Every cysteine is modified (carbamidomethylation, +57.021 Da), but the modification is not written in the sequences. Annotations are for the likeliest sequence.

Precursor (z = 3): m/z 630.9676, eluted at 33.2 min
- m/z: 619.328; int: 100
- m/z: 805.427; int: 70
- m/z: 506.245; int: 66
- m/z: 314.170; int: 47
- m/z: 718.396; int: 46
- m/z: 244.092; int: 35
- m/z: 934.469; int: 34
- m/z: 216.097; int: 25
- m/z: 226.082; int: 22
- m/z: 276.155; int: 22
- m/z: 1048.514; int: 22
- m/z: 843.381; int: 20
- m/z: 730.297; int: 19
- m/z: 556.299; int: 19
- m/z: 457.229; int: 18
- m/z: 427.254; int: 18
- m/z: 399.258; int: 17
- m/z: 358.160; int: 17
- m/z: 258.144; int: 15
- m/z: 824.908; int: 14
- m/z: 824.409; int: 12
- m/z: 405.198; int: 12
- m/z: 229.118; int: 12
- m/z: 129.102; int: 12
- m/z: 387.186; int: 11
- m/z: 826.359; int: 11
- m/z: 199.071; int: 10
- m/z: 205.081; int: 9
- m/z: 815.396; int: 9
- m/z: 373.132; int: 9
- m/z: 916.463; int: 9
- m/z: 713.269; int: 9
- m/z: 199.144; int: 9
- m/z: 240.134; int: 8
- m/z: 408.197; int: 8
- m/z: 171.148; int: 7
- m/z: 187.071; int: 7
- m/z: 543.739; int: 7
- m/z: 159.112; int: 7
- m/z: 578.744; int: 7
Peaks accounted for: 276.155 = y2 +EK, 405.198 = y3 +E, 506.245 = y4 +T, 619.328 = y5 +I, 718.396 = y6 +V, 805.427 = y7 +S, 934.469 = y8 +E, 1048.514 = y9 +N, 824.409 = y14^2, 244.092 = b2 +NE, 373.132 = b3 +E, 730.297 = b6 +KDN, 843.381 = b7 +L, 543.739 = b9^2 +NE, 129.102 = y1-H2O, 258.144 = y2-H2O, 387.186 = y3-H2O, 916.463 = y8-H2O, 815.396 = y14-H2O^2, 226.082 = b2-H2O, 713.269 = b6-NH3, 826.359 = b7-NH3, 578.744 = b10-NH3^2, 216.097 = a2, 824.908 = y14^2 iso1
Suggested sequence: NEEKDNLNESVITEEK
Probability: 0.99
Modified residues: none | Molecular formula: C77H127N21O34 | Calculated monoisotopic mass: 1889.8854 Da | Intensity explained: 74% | Backbone bonds with an ion: 11 of 15 | Neutral mass: 1889.881 Da | Residues the ladder does not order: N1-E2, K4-N6, E15-K16

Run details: Taxonomy: Homo sapiens. Acquired with HCD fragmentation.